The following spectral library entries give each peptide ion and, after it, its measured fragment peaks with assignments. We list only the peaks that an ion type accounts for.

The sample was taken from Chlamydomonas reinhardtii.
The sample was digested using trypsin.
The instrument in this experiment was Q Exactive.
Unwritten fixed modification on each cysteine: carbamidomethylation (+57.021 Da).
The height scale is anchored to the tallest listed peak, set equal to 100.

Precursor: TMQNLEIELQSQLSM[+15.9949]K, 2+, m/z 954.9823
<pre>
233.092 = 21 b2
361.159 = 34 b3
381.179 = 41 y3
458.171 = 18 b4-NH3
475.204 = 18 b4
494.266 = 32 y4
691.342 = 22 y6-H2O
699.313 = 31 b6-H2O
709.359 = 63 y6
717.324 = 48 b6
830.409 = 95 b7
837.413 = 100 y7
950.490 = 29 y8
959.449 = 21 b8
1079.542 = 99 y9
1192.614 = 69 y10
1321.679 = 35 y11
</pre>
Match probability: 0.99